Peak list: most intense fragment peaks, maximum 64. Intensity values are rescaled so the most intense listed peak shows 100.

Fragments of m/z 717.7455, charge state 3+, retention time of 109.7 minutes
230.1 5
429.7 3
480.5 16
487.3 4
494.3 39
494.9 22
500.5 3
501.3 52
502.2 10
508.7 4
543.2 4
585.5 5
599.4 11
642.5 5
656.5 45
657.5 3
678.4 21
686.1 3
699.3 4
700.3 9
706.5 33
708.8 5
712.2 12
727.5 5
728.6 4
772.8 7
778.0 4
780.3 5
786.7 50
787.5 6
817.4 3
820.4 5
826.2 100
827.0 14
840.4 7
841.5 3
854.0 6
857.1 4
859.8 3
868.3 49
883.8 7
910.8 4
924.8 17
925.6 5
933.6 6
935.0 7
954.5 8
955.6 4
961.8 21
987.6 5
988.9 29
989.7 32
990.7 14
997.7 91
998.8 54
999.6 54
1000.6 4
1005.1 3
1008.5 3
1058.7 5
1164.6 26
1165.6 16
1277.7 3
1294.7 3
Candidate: (tmt)-GVDK(tmt)EPLNLFYIER [0.99]
Mods: a TMT 6/10/11-plex tag on the N-terminus and a TMT 6/10/11-plex tag on K4 | Elemental formula: C94[13C]8H161N21[15N]2O27 | Calculated monoisotopic mass: 2150.2141 Da | Share of listed intensity explained: 48% | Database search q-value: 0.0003 | Taxon: Homo sapiens
Fragment annotation: y5 at 727.5 | y6 at 840.4 | y7 at 954.5 | y9 at 1164.6 | y11++ at 826.2 | y12++ at 883.8 | b3 at 501.3 | b4++ at 429.7 | b5 at 987.6 | b5++ at 494.3 | b7++ at 599.4 | b8++ at 656.5 | b10++ at 786.7 | b11++ at 868.3 | b12++ at 924.8 | b13++ at 988.9 | b8-NH3 at 1294.7 | b3 13C at 502.2 | y7 13C at 955.6 | y9 13C at 1165.6

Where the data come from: Sample origin: Homo sapiens. Conditions of this sample: fraction: 18. Enzymatic digestion was performed using trypsin. Instrument used: Orbitrap Fusion Lumos. Fragmentation used: CID. MS2 resolution: low (0.5 m/z tolerance).